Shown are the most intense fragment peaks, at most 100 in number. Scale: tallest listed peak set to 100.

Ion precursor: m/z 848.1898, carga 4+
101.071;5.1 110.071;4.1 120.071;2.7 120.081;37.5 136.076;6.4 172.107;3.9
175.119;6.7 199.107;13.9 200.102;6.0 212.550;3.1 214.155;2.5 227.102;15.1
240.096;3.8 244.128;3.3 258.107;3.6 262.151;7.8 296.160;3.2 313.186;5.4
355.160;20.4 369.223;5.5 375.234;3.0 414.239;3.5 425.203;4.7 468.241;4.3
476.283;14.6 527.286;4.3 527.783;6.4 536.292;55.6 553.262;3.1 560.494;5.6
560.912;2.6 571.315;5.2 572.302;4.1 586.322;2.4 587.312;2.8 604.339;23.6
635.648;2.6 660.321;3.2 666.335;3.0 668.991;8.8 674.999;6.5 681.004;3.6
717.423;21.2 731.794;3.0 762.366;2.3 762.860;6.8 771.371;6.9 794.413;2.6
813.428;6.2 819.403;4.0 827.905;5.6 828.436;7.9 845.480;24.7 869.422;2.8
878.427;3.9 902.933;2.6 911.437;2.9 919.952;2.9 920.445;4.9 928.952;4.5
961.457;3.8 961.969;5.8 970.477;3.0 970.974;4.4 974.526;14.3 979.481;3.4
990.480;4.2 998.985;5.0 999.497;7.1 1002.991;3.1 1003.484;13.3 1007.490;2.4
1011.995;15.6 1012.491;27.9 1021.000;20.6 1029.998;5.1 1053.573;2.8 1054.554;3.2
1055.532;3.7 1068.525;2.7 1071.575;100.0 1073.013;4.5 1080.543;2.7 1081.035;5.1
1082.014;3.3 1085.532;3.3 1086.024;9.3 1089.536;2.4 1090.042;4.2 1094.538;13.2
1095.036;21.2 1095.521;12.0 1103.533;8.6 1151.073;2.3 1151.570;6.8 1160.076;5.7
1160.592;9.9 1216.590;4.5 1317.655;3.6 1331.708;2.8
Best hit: QALEQISDFRN(+0.98)THITTTTFIPEQIQTLSR, probability 0.85; QALEQ(+0.98)ISDFRNTHITTTTFIPEQIQTLSR, probability 0.10
Modified residues: deamidation on N11
Share of listed intensity explained: 72%
Backbone bonds with an ion: 18 of 28
Peak identities, assuming the first: 101.071 [a(1)] | 110.071 [Imm-H] | 120.081 [Imm-F] | 172.107 [a(2)] | 175.119 [y(1)] | 199.107 [internal-PE-CO] | 200.102 [b(2)] | 227.102 [internal-PE] | 240.096 [internal-EQ-H2O] | 258.107 [internal-EQ] | 262.151 [y(2)] | 296.160 [b(3)-NH3] | 313.186 [b(3)] | 355.160 [internal-PEQ] | 375.234 [y(3)] | 414.239 [y(7)-H2O(2+)] | 425.203 [b(4)-NH3] | 468.241 [internal-IPEQ] | 476.283 [y(4)] | 527.286 [y(9)-H2O(2+)] | 527.783 [y(9)-NH3(2+)] | 536.292 [y(9)(2+)] | 553.262 [b(5)-NH3] | 586.322 [y(5)-H2O] | 587.312 [y(5)-NH3] | 604.339 [y(5)] | 666.335 [b(6)-NH3] | 717.423 [y(6)] | 762.366 [b(13)-H2O(2+)] | 762.860 [b(13)-NH3(2+)] | 771.371 [b(13)(2+)] | 819.403 [b(14)-NH3(2+)] | 827.905 [b(14)(2+)] | 845.480 [y(7)] | 869.422 [b(15)-H2O(2+)] | 878.427 [b(15)(2+)] | 919.952 [b(16)-H2O(2+)] | 920.445 [b(16)-NH3(2+)] | 928.952 [b(16)(2+)] | 970.477 [b(17)-H2O(2+)] | 970.974 [b(17)-NH3(2+)] | 974.526 [y(8)] | 979.481 [b(17)(2+)] | 1021.000 [b(18)-H2O(2+)] | 1029.998 [b(18)(2+)] | 1053.573 [y(9)-H2O] | 1054.554 [y(9)-NH3] | 1071.575 [y(9)] | 1094.538 [b(19)-H2O(2+)] | 1095.036 [b(19)-NH3(2+)] | 1095.521 [b(19)-NH3(2+) 13C] | 1103.533 [b(19)(2+)] | 1151.073 [b(20)-H2O(2+)] | 1151.570 [b(20)-NH3(2+)] | 1160.076 [b(20)(2+)] | 1160.592 [b(20)(2+) 13C] | 1331.708 [y(11)]

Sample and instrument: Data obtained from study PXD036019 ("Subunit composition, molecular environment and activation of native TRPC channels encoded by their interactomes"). Species in the dataset: Mus musculus and Rattus norvegicus. Conditions of this sample: material: brain plasma membrane-enriched fraction; genotype: TRPC1 knockout; treatment: affinity purification with anti-TRPC1 antibodies (1A+1B); extract: solubilised in ComplexioLyte CL-91. Enzymatic digestion was performed using trypsin.